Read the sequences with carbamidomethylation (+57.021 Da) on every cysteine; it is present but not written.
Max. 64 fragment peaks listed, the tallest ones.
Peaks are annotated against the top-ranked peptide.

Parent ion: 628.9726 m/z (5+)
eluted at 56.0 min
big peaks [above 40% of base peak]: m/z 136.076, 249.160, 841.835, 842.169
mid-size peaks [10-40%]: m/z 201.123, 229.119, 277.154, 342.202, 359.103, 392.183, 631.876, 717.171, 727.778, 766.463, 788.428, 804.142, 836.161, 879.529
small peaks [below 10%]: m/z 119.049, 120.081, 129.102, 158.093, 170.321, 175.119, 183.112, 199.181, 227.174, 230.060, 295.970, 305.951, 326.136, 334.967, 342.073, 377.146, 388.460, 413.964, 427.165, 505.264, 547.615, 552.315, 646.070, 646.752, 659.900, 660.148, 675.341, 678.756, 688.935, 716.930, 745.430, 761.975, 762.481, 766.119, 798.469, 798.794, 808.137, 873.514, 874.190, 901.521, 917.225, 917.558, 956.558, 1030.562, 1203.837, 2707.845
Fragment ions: y1 = 175.119 | y4 = 552.315 | y12^2 = 761.975 | y16^3 = 678.756 | y17^3 = 727.778 | y18^3 = 766.119 | y19^3 = 804.142 | y20^3 = 841.835 | y21^3 = 879.529 | y22^3 = 917.225 | b2 = 277.154 | b3 = 392.183 | b4 = 505.264 | y1-NH3 = 158.093 | a2 = 249.160 | int LI-CO = 199.181 | int LD-CO = 201.123 | int LI = 227.174 | int LD = 229.119 | int LDL = 342.202 | int NDF = 377.146 | Imm-F = 120.081 | Imm-Y = 136.076 | y20^3 isotope = 842.169 | y22^3 isotope = 917.558
Sequence: YLDLILNDFVRQKFIIRSKIITYIR
Est. probability: 0.90
Molecular formula: C149H242N38O36; Precursor mass error: -0.2 ppm; Explained intensity: 70%; Measured neutral mass: 3139.827 Da; Residues the ladder does not order: Y1-L2, V10-K13, F14-I21, T22-I24

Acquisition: Taxon: Homo sapiens. Protein cleavage by trypsin. Frag. method: HCD.